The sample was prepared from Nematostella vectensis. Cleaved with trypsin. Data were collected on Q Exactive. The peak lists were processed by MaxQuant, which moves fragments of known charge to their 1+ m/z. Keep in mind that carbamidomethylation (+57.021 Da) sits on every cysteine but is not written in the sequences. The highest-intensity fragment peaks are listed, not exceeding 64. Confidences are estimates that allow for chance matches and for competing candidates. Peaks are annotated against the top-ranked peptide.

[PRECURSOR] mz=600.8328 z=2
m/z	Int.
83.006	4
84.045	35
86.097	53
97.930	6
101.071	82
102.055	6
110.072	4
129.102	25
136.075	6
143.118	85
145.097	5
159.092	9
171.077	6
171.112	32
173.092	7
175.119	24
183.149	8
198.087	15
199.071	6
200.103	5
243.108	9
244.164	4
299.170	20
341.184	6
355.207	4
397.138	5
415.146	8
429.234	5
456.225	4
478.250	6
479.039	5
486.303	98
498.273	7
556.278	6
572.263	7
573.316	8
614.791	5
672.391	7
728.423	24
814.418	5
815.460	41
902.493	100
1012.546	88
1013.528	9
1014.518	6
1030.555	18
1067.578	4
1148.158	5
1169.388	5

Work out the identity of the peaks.
175.119 is y_1, 486.303 is y_4, 728.423 is y_6, 815.460 is y_7, 902.493 is y_8, 1030.555 is y_9, 171.112 is b_2, 299.170 is b_3, 1012.546 is y_9-H2O, 1013.528 is y_9-NH3, 143.118 is a_2, 84.045 is imm. E-H2O, 86.097 is imm. L/I, 101.071 is imm. Q, 102.055 is imm. E

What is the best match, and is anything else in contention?
GIQSSELPTIR
Confidence in the match: 99%

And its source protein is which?
Protein disulfide-isomerase (NEMVEDRAFT_v1g118540, A7SHH5), residues 302 to 312.